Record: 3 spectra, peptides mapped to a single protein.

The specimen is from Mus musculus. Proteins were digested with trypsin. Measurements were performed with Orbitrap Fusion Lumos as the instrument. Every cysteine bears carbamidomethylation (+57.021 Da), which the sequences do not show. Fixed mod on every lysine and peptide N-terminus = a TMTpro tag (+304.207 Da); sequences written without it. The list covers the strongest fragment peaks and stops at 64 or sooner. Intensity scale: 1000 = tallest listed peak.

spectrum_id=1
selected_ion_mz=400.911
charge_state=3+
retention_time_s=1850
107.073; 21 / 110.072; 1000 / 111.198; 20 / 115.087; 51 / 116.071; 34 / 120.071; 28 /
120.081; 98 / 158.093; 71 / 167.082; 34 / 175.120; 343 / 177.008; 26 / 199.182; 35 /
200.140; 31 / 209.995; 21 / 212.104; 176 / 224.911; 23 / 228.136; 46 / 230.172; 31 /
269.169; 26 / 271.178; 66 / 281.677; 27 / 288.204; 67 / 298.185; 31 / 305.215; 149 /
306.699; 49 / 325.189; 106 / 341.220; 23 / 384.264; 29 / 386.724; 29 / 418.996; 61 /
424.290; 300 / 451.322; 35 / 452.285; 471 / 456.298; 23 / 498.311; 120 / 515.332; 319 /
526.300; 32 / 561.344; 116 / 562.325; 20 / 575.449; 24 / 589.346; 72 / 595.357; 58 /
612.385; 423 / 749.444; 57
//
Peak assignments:
y1 +R 175.120
y2 +L 288.204
y4 +NL 515.332
y5 +P 612.385
y5^2+ 306.699
y6 +H 749.444
b1 +F 452.285
b2 +H 589.346
y1-NH3 158.093
y2-NH3 271.178
y3-NH3 384.264
y5-NH3 595.357
y5-NH3^2+ 298.185
a1 424.290
a2 561.344
internal NL-CO 200.140
internal PN 212.104
internal NL 228.136
internal PNL 325.189
internal NLL 341.220
H immonium 110.072
F immonium 120.081
whole tag 305.215
Candidate sequences: {"FHPNLLR": 0.98}

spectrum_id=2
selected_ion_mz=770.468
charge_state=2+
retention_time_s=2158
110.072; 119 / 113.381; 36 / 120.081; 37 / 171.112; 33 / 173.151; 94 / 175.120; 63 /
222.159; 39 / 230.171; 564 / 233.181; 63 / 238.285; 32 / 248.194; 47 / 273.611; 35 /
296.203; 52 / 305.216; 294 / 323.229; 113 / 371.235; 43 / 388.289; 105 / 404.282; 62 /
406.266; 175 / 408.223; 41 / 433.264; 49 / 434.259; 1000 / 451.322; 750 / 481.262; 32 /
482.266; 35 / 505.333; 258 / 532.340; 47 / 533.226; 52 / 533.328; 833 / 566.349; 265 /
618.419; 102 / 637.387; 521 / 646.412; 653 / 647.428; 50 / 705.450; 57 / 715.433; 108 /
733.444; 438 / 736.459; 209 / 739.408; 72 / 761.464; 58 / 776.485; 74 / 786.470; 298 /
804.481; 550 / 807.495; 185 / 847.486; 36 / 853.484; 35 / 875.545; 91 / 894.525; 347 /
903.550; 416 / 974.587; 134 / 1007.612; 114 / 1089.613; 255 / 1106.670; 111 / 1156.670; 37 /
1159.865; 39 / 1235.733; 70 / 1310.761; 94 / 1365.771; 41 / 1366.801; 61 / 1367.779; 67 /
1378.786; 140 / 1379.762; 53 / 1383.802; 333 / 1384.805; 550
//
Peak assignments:
y1 +K 451.322
y2 +D 566.349
y3 +A 637.387
y4 +V 736.459
y5 +A 807.495
y6 +S 894.525
y7 +I 1007.612
y8 +V 1106.670
b1 +E 434.259
b2 +V 533.328
b3 +I 646.412
b4 +S 733.444
b5 +A 804.481
b6 +V 903.550
b7 +A 974.587
b8 +D 1089.613
b4-H2O 715.433
b5-H2O 786.470
a1 406.266
a2 505.333
a3 618.419
a4 705.450
a5 776.485
precursor-H2O^2+ 761.464
internal AV 171.112
whole tag 305.216
Candidate sequences: {"EVISAVADK": 0.99}

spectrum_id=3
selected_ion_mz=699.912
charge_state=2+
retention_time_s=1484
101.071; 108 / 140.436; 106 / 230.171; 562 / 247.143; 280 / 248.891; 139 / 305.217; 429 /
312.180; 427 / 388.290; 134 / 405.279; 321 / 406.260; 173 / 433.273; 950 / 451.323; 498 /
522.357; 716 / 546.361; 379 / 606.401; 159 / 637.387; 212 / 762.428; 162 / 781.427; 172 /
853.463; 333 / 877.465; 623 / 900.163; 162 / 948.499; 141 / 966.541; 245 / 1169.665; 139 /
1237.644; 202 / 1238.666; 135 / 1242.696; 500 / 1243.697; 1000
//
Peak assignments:
y1 +K 451.323
y2 +A 522.357
y3 +D 637.387
y5 +SE 853.463
y6 +I 966.541
b1 +Q 433.273
b2 +I 546.361
b4 +SE 762.428
b5 +D 877.465
b6 +A 948.499
a1 405.279
Q immonium 101.071
whole tag 305.217
Candidate sequences: {"QISEDAK": 0.98}

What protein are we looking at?
Rap guanine nucleotide exchange factor 4 (Rapgef4, Q9EQZ6).

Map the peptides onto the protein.
FHPNLLR (47-53), QISEDAK (632-638), EVISAVADK (694-702).

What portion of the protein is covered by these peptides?
Covered: 23 of 1011 residues = 2%.